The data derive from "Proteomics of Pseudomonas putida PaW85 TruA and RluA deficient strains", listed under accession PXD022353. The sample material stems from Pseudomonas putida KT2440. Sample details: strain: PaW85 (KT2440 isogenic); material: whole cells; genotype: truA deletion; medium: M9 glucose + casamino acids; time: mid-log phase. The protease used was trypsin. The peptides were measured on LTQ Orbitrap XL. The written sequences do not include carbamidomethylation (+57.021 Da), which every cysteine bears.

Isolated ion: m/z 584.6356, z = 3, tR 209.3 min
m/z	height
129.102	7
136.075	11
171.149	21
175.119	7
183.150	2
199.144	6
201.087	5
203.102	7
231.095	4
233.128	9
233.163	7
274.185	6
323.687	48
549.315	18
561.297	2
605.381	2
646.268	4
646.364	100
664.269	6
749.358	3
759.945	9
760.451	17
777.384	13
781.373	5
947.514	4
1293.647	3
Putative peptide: VVPYSAGMGLMPGGIFR, 90%
Theoretical neutral mass: 1750.8899 Da; Mass error: -2.8 ppm; Matched intensity: 71%; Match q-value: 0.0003; Protein: 5-aminovalerate aminotransferase DavT (davT, Q88RB9); Taxon: Pseudomonas putida; Measured neutral mass: 1750.885 Da; Residues whose order the peaks leave open: P3-Y4, S5-M8, G9-M11, G13-F16
Fragment annotation:
mz,ion
175.119,y1
549.315,y5
646.364,y6
323.687,y6++
947.514,y9
1293.647,y13
777.384,y15++
199.144,b2
171.149,a2
136.075,Imm-Y